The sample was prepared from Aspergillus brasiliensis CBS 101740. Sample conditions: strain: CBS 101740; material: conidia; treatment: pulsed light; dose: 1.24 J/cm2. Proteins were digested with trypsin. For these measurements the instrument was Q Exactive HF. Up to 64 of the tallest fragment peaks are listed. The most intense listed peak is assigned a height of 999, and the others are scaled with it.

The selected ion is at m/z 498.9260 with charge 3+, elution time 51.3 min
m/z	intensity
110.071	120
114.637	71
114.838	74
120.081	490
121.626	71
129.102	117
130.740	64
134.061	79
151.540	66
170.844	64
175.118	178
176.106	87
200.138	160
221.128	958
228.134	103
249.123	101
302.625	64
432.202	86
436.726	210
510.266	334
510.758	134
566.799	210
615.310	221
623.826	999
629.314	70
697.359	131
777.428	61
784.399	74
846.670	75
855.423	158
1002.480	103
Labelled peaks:
y1 175.118
y3 432.202
y7^2 436.726
y8^2 510.266
y9^2 566.799
y10^2 623.826
y11^2 697.359
b2 249.123
y7-NH3 855.423
y8-NH3 1002.480
y10-NH3^2 615.310
a2 221.128
internal-NL-CO 200.138
internal-NL 228.134
imm(F) 120.081
Assignment: TFNLFANVRPC[Carbamidomethyl]R (very high, 99%)
Modified residues: carbamidomethylation on C11; Chemical formula: C66H103N21O17S; Calculated mass: 1493.7562 Da; Matched intensity: 77%; Bond coverage: 7 of 11; Protein match: Isocitrate dehydrogenase [NAD] subunit 2, mitochondrial (ASPBRDRAFT_511333, A0A1L9UPW0); Position in protein: 139-150; Measured neutral mass: 1493.756 Da; Order not shown by the fragments: A6-R9, P10-C11